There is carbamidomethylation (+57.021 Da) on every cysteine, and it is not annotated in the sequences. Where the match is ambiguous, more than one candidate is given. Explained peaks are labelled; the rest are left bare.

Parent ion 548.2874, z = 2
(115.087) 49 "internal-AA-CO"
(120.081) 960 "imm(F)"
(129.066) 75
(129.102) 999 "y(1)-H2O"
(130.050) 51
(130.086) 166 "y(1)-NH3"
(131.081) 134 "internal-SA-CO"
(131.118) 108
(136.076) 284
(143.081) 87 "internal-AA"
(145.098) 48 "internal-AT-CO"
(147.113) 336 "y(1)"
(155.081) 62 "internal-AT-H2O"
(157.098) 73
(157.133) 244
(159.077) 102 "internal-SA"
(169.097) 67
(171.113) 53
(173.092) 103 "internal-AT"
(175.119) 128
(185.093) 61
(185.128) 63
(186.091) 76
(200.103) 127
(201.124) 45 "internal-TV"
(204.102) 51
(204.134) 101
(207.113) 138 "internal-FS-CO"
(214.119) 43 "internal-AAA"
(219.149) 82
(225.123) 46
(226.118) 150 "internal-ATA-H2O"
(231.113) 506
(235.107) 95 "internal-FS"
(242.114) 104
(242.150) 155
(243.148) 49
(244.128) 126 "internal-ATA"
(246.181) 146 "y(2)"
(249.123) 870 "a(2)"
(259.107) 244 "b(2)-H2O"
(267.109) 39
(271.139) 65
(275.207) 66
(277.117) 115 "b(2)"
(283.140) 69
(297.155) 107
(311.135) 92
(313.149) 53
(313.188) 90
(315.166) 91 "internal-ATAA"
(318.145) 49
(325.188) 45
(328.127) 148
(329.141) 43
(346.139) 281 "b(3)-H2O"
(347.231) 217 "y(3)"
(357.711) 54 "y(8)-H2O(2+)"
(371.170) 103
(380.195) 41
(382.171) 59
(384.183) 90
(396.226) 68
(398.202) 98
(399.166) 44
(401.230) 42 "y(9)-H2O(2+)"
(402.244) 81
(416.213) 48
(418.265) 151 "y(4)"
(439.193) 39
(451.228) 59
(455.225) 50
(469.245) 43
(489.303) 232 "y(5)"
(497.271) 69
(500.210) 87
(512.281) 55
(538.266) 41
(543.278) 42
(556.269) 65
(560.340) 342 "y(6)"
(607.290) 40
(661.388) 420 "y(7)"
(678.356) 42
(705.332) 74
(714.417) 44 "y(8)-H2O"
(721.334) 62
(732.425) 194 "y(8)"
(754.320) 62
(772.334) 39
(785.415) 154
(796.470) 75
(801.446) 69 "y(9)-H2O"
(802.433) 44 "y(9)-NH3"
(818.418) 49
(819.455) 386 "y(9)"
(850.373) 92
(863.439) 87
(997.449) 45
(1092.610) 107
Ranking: {"EFSATAAATVK": "99%"}
Modified residues: none
Elemental formula: C48H78N12O17
Explained intensity: 58%
Bond coverage: 9 of 10
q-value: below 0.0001
From protein: Phosphoglycerate kinase (pgk2, Q1LR39)
Residues: 293-303
Species: Cupriavidus metallidurans
Precursor neutral mass: 1094.560 Da

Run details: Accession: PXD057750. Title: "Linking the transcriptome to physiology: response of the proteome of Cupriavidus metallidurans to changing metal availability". The sample analysed here came from Cupriavidus metallidurans CH34. Sample details: medium: Tris-buffered mineral salt medium with sodium gluconate. Protein digestion was performed with trypsin. Precursors were fragmented using HCD; instrument: Orbitrap Exploris 480.